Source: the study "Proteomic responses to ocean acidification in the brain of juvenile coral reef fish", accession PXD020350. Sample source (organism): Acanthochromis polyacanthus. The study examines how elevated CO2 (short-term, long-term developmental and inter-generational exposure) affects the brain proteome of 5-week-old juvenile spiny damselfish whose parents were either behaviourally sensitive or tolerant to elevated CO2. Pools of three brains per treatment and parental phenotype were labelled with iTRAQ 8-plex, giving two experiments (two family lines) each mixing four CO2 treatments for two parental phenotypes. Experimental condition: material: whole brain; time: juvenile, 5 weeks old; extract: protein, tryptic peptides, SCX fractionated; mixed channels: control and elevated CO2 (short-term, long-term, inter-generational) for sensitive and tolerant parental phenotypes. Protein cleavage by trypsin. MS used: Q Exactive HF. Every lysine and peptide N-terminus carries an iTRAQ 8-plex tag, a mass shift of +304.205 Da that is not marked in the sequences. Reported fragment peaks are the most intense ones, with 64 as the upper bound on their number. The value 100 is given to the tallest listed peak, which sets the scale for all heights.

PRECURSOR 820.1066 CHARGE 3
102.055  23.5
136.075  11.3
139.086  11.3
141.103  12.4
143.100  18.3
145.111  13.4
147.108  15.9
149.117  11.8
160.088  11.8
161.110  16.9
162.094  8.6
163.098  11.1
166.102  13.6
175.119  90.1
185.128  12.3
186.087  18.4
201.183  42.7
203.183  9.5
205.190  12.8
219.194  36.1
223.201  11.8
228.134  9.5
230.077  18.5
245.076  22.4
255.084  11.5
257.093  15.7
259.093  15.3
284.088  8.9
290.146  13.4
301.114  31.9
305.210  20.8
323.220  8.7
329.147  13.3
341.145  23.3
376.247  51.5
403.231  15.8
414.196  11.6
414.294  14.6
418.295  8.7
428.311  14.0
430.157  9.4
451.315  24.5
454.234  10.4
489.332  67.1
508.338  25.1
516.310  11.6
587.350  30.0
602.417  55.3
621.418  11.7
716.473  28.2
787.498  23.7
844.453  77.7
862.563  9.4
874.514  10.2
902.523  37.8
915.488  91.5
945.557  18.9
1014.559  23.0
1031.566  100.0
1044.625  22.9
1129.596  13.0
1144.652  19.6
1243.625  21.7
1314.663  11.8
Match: ALINADELANDVAGAEALLDR
Match probability: 0.99
Modified residues: only the fixed ones
Monoisotopic mass: 2457.3018 Da
Precursor error: -1.6 ppm
Organism: Acanthochromis polyacanthus
Order taken from the database: N4-A5, N10-D11, G14-E16
Fragment annotation: 175.119 [y1] | 290.146 [y2] | 403.231 [y3] | 516.310 [y4] | 587.350 [y5] | 844.453 [y8] | 915.488 [y9] | 1014.559 [y10] | 1243.625 [y12] | 1314.663 [y13] | 376.247 [b1] | 489.332 [b2] | 602.417 [b3] | 787.498 [b5] | 902.523 [b6] | 1031.566 [b7] | 1144.652 [b8] | 185.128 [internal-LA] | 186.087 [internal-NA] | 228.134 [internal-IN] | 230.077 [internal-ND] | 245.076 [internal-DE] | 301.114 [internal-NAD] | 329.147 [internal-NDV] | 414.196 [internal-INAD] | 430.157 [internal-NADE] | 102.055 [imm. E] | 305.210 [whole tag]